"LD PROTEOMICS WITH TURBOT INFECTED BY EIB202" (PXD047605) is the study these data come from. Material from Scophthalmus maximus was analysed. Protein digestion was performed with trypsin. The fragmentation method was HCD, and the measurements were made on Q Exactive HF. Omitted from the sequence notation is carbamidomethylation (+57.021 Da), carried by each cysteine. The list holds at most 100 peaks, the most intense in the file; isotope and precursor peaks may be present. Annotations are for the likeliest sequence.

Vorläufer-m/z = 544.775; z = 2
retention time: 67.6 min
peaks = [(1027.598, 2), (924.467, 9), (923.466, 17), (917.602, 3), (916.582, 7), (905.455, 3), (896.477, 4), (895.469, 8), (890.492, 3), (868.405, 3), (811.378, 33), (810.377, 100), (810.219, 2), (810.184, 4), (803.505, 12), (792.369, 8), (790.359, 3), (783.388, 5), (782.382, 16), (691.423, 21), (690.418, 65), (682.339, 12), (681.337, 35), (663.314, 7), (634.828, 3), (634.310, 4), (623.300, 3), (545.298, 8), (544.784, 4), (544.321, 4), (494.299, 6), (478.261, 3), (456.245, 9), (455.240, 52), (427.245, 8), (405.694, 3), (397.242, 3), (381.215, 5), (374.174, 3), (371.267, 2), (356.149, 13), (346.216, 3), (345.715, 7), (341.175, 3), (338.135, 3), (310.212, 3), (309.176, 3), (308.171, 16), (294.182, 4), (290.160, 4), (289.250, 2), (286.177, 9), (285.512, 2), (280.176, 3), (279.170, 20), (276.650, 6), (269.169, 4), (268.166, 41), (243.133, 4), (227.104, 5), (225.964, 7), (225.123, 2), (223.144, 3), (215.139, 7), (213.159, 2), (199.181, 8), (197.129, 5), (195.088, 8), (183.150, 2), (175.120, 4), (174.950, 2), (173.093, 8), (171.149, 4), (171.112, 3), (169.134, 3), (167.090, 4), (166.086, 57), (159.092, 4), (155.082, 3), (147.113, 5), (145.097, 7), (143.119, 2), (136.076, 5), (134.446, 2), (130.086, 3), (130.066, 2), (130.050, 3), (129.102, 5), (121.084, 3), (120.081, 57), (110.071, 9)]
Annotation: 810.377 b7 | 166.086 y1 | 120.081 imm(F) | 455.240 b4 | 681.337 b6 | 811.378 b7 isotope | 279.170 y2 | 923.466 b8 | 308.171 b3 | 782.382 a7 | 356.149 int. PEE | 682.339 b6 isotope | 110.071 imm(H) | 456.245 b4 isotope | 924.467 b8 isotope | 895.469 a8 | 195.088 b2 | 427.245 a4 | 792.369 b7-H2O | 215.139 int. EL-CO | 276.650 b5^2+ | 227.104 int. PE | 783.388 a7 isotope | 896.477 a8 isotope | 167.090 y1 isotope | 243.133 int. EL | 290.160 b3-H2O | 634.310 y5 | 280.176 y2 isotope | 338.135 int. PEE-H2O | 905.455 b8-H2O | 121.084 imm(F) isotope | 405.694 b7^2+ | 374.174 int. FPE | 171.112 int. GI | 341.175 b6^2+ | 309.176 b3 isotope | 225.123 int. EL-H2O | 143.119 int. GI-CO
Call: HGIFPEELF
ID confidence: near certain, 99%
Share of listed intensity explained: 63%; Bonds covered: 7 of 8; Observed mass: 1087.535 Da; Cleavage: one end was not made by the enzyme; Order not fixed by the main ion series: H1-G2